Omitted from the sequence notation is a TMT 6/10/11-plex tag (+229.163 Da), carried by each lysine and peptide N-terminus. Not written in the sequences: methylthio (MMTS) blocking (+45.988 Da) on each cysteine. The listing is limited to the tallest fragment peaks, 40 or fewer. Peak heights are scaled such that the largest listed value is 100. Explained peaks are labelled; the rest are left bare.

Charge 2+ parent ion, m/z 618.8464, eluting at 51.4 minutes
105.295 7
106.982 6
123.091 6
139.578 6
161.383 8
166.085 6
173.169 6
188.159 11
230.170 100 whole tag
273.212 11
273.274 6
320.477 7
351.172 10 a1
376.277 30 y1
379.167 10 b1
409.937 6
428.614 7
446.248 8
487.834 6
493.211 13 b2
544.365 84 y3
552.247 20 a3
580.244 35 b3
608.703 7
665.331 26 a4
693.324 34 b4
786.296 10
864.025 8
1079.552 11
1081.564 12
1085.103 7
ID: CNSLPAK
Confidence in the match: fairly confident
Formula: C47[13C]8H95N11[15N]2O14S2; Monoisotopic mass: 1235.6772 Da; Precursor error: +0.9 ppm; Explained intensity: 69%; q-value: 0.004; Protein match: Vacuolar protein sorting-associated protein 29 (VPS29, A0A5F9CHI4); Protein positions: 32-38; Order taken from the database: P5-A6

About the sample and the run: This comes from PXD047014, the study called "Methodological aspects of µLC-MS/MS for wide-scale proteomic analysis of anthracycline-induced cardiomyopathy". The sample comes from Oryctolagus cuniculus. LV myocardium lysed in SDC/urea, TCEP/MMTS, acetone precipitation, Lys-C/trypsin digestion, TMT 10-plex labelling and pooling, high-pH reversed-phase fractionation, microflow (HALO C18, 1 mm) or nanoflow LC on Q Exactive Plus, positive mode MS2. Sample conditions: strain: New Zealand White; material: left ventricular myocardium; tmt channels: daunorubicin-treated and saline control, 3 animals each. Enzyme used for proteolysis: trypsin. Fragmentation technique: HCD.